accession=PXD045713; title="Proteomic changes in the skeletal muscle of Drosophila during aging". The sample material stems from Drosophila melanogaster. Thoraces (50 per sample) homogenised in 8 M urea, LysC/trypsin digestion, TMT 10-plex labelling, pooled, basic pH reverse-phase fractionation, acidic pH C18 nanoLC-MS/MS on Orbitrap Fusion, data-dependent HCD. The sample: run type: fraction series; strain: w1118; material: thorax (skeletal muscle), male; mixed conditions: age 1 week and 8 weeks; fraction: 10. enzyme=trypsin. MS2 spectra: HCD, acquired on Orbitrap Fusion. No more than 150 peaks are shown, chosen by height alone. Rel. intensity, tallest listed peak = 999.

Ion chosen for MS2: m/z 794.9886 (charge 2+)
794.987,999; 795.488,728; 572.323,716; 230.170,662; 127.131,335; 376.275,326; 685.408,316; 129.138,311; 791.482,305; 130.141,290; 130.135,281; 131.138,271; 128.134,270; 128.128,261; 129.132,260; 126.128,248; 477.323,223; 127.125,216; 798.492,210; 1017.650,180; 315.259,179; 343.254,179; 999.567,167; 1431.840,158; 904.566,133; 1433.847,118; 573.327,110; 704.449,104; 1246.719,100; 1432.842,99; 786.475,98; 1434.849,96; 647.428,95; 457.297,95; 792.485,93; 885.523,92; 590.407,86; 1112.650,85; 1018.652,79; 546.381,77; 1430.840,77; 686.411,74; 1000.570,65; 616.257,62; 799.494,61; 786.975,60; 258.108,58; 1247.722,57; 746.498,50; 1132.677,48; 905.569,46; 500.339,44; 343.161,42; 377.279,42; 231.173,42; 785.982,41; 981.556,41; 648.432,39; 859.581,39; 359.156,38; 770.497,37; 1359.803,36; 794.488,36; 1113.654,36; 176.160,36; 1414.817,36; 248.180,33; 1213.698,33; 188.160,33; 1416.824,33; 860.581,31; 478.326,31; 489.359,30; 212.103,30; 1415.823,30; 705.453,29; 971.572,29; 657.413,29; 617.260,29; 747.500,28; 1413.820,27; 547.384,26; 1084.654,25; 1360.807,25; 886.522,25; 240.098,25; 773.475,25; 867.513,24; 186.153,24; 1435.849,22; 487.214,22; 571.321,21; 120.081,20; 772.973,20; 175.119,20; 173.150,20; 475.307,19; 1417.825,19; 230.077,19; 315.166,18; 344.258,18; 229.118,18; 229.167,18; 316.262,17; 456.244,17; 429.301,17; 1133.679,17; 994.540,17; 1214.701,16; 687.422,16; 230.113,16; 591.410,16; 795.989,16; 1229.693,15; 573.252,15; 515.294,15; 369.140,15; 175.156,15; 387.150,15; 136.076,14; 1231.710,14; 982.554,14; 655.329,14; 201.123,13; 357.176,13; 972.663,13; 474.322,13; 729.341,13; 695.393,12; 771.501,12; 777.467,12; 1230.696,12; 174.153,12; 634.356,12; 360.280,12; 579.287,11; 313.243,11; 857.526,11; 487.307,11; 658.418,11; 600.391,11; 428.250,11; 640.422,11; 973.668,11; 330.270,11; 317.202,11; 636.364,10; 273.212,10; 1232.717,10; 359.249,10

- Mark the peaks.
  376.28 -> y1 +K[TMT6plex], 477.32 -> y2 +T, 590.41 -> y3 +I, 704.45 -> y4 +N, 791.48 -> y5 +S, 904.57 -> y6 +I, 1017.65 -> y7 +L, 1132.68 -> y8 +D, 1246.72 -> y9 +N, 343.25 -> b1 +[TMT6plex]-I, 457.30 -> b2 +N, 572.32 -> b3 +D, 685.41 -> b4 +L, 798.49 -> b5 +I, 885.52 -> b6 +S, 999.57 -> b7 +N, 1112.65 -> b8 +I, 1213.70 -> b9 +T, 359.25 -> y1-NH3, 773.48 -> y5-H2O, 1229.69 -> y9-NH3, 867.51 -> b6-H2O, 981.56 -> b7-H2O, 315.26 -> a1, 429.30 -> a2, 657.41 -> a4, 770.50 -> a5, 857.53 -> a6, 971.57 -> a7, 1084.65 -> a8, 785.98 -> precursor-H2O^2, 786.48 -> precursor-NH3^2, 794.99 -> precursor^2, 201.12 -> int IS, 229.12 -> int DL, 230.08 -> int ND, 315.17 -> int ISN, 343.16 -> int NDL, 428.25 -> int LISN, 456.24 -> int NDLI, 230.17 -> tag ion, 126.13 -> tag reporter, 127.13 -> tag reporter, 127.13 -> tag reporter, 128.13 -> tag reporter, 128.13 -> tag reporter, 129.13 -> tag reporter, 129.14 -> tag reporter, 130.14 -> tag reporter, 130.14 -> tag reporter, 131.14 -> tag reporter, 231.17 -> tag ion+i, 316.26 -> a1+i, 344.26 -> b1+i, 377.28 -> y1+i, 478.33 -> y2+i, 573.33 -> b3+i, 591.41 -> y3+i, 658.42 -> a4+i, 686.41 -> b4+i, 705.45 -> y4+i, 771.50 -> a5+i, 786.98 -> precursor-NH3^2+i, 792.49 -> y5+i, 795.49 -> precursor^2+i, 795.99 -> precursor^2+2i, 799.49 -> b5+i, 886.52 -> b6+i, 905.57 -> y6+i, 982.55 -> b7-H2O+i, 1000.57 -> b7+i, 1018.65 -> y7+i, 1113.65 -> b8+i, 1133.68 -> y8+i, 1214.70 -> b9+i, 1230.70 -> y9-NH3+i, 1231.71 -> y9-NH3+2i, 1232.72 -> y9-NH3+3i, 1247.72 -> y9+i

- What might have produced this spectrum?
  [TMT6plex]-INDLISNITK[TMT6plex] - 99%